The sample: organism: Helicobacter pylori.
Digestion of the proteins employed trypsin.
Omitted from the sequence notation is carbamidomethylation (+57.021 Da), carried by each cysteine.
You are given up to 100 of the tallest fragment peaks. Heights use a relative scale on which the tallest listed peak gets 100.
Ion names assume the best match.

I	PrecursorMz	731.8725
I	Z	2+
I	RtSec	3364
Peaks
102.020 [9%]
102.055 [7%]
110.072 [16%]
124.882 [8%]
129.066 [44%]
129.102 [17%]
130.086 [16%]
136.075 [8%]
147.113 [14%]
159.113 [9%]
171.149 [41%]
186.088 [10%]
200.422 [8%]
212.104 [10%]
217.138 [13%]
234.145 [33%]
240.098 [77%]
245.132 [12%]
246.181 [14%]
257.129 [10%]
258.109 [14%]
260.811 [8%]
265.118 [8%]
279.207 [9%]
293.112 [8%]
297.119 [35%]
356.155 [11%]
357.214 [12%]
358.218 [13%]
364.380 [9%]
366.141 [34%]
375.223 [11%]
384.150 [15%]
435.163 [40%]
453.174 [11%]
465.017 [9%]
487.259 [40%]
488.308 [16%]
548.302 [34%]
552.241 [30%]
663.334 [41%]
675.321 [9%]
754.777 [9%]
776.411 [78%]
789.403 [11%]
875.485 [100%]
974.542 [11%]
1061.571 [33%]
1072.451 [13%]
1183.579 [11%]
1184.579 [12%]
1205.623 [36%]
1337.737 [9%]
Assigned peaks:
y1 147.113
y2 234.145
y5 548.302
y6 663.334
y7 776.411
y8 875.485
y9 974.542
y10 1061.571
y12 1205.623
b2 258.109
y1-H2O 129.102
y1-NH3 130.086
b2-H2O 240.098
b3-H2O 297.119
b4-H2O 384.150
a1 102.055
QG internal 186.088
Candidate: EQGSSVVLDSNISK
Confidence in the match: 0.99
PTMs: none
Elemental formula: C60H103N17O25
Matched intensity: 51%
Backbone bonds with an ion: 9 of 13
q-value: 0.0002
Measured neutral mass: 1461.730 Da
Order taken from the database: E1-Q2, G3-S4, S10-I12